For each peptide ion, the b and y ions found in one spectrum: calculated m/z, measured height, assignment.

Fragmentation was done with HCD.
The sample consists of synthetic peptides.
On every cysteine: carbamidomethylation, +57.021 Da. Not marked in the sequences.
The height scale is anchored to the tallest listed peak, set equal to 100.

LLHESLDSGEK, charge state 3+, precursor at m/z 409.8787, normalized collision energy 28
147.113 22 y1
182.621 1 b3^2+
210.608 8 y4^2+
227.175 3 b2
247.142 2 b4^2+
268.122 5 y5^2+
276.155 7 y2
290.658 10 b5^2+
347.200 1 b6^2+
364.234 13 b3
404.714 11 b7^2+
420.209 84 y4
448.230 2 b8^2+
493.277 10 b4
501.230 31 y9^2+
535.236 100 y5
557.772 39 y10^2+
580.309 51 b5
648.320 8 y6
693.393 7 b6
735.352 7 y7
808.420 6 b7
864.395 13 y8

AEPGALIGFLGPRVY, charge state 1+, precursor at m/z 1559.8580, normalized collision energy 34
201.087 1 b2
298.140 1 b3
355.161 1 b4
426.198 9 b5
437.251 1 y3
534.303 9 y4
539.282 17 b6
591.325 11 y5
652.366 7 b7
704.409 7 y6
709.388 7 b8
851.477 4 y7
856.456 9 b9
908.499 8 y8
969.540 7 b10
1021.583 4 y9
1026.562 2 b11
1134.667 3 y10
1205.704 3 y11
1262.726 1 y12
1279.716 9 b13
1359.778 100 y13
1378.784 4 b14

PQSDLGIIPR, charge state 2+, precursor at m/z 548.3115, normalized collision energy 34
175.119 10 y1
226.119 79 b2
272.172 33 y2
313.151 14 b3
334.726 1 y6^2+
385.256 21 y3
428.178 21 b4
498.340 8 y4
499.785 2 y9^2+
541.262 4 b5
555.361 50 y5
598.283 3 b6
668.445 47 y6
711.367 3 b7
783.472 19 y7
824.451 1 b8
870.504 100 y8
998.563 29 y9

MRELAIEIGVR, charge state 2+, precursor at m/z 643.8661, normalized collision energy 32
175.119 100 y1
288.149 17 b2
331.209 11 y3
417.191 14 b3
444.293 59 y4
573.336 13 y5
686.420 28 y6
714.397 21 b6
757.457 12 y7
843.439 76 b7
870.541 26 y8
999.583 52 y9
1013.545 19 b9
1112.613 13 b10

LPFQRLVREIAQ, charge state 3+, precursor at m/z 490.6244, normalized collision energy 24
147.076 10 y1
211.144 5 b2
218.114 2 y2
321.690 1 b5^2+
358.208 1 y6^2+
358.213 1 b3
378.232 1 b6^2+
427.766 1 b7^2+
492.801 1 y8^2+
505.817 1 b8^2+
556.830 5 y9^2+
570.338 2 b9^2+
616.341 1 y5
626.880 5 b10^2+
630.365 42 y10^2+
662.398 26 b11^2+
678.891 100 y11^2+
715.410 1 y6

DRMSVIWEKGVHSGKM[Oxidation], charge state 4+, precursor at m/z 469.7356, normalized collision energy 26
166.053 80 y1
288.134 7 y5^2+
392.194 23 y10^3+
429.889 20 y11^3+
430.226 31 y8^2+
438.202 16 y4
480.247 6 b12^3+
490.208 13 b4
494.748 30 y9^2+
570.963 7 b15^3+
573.292 8 b9^2+
587.787 100 y10^2+
589.276 78 b5
644.329 17 y11^2+
651.337 5 b11^2+
702.360 32 b6
731.350 6 y7

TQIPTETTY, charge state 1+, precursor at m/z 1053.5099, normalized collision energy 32
182.081 4 y1
230.114 100 b2
283.129 17 y2
343.198 18 b3
384.177 11 y3
440.250 1 b4
513.219 5 y4
541.298 1 b5
614.267 3 y5
670.341 3 b6
711.320 80 y6
771.388 2 b7
824.404 14 y7
872.436 1 b8